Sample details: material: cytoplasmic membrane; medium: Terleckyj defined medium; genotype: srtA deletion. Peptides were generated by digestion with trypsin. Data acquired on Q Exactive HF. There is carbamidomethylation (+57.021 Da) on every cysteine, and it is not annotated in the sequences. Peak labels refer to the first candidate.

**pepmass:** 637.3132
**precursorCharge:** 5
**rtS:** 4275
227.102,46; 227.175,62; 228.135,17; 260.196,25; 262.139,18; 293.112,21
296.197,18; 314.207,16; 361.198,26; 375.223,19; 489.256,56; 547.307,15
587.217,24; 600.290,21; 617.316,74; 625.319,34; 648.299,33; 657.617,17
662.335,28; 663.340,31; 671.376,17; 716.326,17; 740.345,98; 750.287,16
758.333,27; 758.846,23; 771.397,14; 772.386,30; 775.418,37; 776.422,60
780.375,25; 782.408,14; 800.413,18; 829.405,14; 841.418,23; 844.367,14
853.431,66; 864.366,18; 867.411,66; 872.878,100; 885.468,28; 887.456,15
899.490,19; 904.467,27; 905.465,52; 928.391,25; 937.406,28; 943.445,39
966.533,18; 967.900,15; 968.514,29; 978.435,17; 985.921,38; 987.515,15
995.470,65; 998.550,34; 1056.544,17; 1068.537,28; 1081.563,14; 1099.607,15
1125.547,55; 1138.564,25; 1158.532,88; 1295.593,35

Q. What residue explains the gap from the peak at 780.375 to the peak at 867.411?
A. With a residue mass of 87.032, serine (S) matches the gap of 87.036.

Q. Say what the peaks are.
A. 361.198 y_2 | 489.256 y_3 | 617.316 y_4 | 780.375 y_5 | 867.411 y_6 | 995.470 y_7 | 1158.532 y_8 | 1295.593 y_9 | 648.299 y_9^2 | 844.367 y_13^2 | 872.878 y_14^2 | 937.406 y_15^2 | 985.921 y_16^2 | 657.617 y_16^3 | 227.175 b_2 | 314.207 b_3 | 899.490 b_8 | 998.550 b_9 | 600.290 y_4-NH3 | 978.435 y_7-NH3 | 864.366 y_14-NH3^2 | 928.391 y_15-H2O^2 | 296.197 b_3-H2O | 227.102 int(PE)

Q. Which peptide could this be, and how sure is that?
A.
* ILSVENDKVLTPEGGDGYHYQSYQQWR [90%]
Likely co-fragmented peptide: FGYELDATDLK (2+, m/z 636.31): 260.196 y_2 | 375.223 y_3 | 547.307 y_5 | 662.335 y_6 | 775.418 y_7 | 904.467 y_8